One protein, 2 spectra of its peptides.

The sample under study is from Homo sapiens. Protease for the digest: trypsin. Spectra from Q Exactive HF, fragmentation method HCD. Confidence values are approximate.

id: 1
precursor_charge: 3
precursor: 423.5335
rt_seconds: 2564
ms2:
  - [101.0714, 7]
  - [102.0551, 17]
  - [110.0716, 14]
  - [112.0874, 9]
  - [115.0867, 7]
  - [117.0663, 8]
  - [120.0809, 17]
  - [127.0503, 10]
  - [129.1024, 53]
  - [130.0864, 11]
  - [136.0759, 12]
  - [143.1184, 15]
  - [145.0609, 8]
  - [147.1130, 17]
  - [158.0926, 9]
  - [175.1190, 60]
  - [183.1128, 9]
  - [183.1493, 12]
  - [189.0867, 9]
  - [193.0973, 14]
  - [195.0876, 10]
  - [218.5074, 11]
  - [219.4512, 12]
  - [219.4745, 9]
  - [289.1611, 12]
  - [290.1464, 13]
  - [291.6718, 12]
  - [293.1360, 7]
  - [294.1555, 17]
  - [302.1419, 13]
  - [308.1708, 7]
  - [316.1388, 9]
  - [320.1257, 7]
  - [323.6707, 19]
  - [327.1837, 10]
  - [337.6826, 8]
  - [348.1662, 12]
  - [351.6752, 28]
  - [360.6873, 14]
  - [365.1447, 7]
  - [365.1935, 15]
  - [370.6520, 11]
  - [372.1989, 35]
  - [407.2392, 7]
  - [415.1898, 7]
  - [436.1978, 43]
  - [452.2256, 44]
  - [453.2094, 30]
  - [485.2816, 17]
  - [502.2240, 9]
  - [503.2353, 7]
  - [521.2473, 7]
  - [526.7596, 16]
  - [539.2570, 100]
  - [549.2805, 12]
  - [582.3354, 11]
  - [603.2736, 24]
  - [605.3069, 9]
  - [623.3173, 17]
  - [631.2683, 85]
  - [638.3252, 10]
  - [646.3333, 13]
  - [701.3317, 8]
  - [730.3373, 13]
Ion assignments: 102.0551 [imm E], 112.0874 [imm R-17], 158.0926 [y1-17], 175.1190 [y1], 189.0867 [a2], 316.1388 [b5(2+)], 348.1662 [y2-17], 365.1447 [int SSW(+3.99)], 365.1935 [y2], 452.2256 [y3], 502.2240 [b4], 521.2473 [y4-18], 526.7596 [y8(2+)], 539.2570 [y4], 603.2736 [a5], 631.2683 [b5], 638.3252 [y5], 730.3373 [b6]
Ranking:
- SEREEVSSW(+3.99)R: highly likely

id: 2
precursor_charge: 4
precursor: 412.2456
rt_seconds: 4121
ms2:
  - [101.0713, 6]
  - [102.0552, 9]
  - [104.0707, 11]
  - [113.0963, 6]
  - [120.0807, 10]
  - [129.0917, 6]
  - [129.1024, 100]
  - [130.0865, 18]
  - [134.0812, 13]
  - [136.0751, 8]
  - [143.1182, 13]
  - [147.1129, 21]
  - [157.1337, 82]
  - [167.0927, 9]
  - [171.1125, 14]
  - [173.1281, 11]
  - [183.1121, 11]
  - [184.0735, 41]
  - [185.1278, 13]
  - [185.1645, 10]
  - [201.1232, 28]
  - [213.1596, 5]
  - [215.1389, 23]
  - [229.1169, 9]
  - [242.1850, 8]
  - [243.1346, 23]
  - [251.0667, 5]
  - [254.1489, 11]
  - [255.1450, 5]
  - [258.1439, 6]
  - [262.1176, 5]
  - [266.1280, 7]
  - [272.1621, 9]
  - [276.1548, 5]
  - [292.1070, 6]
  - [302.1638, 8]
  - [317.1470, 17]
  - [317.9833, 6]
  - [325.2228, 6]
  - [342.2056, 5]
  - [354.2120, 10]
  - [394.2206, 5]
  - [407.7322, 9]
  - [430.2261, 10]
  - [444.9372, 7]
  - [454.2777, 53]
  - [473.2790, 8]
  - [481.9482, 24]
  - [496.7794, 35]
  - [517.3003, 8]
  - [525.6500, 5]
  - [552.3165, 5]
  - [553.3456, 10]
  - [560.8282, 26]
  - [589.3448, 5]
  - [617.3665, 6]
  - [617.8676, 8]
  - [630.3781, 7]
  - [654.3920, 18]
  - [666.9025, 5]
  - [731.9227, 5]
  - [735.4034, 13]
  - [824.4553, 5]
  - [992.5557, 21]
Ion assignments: 101.0713 [imm Q], 102.0552 [imm E], 129.1024 [y1-18], 130.0865 [y1-17], 147.1129 [y1], 157.1337 [a2], 185.1278 [b2], 258.1439 [y2-18], 276.1548 [y2], 444.9372 [y11(3+)], 496.7794 [y8(2+)], 517.3003 [y4], 525.6500 [y13(3+)], 552.3165 [y9-17(2+)], 560.8282 [y9(2+)], 589.3448 [int PAH(+57.02)IL], 617.3665 [y10(2+)], 617.8676 [y10(2+) 13C], 630.3781 [y5], 666.9025 [y11(2+)], 824.4553 [y6], 992.5557 [y8]
Ranking:
- ALEVIKPAH(+57.02)ILQEK: highly likely

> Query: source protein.
Eukaryotic translation initiation factor 3 subunit A (EIF3A, Q14152).

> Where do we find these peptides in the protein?
ALEVIKPAHILQEK (533-546), SEREEVSSWR (1302-1311).

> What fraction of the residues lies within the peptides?
24 of the 1382 residues, or 2%.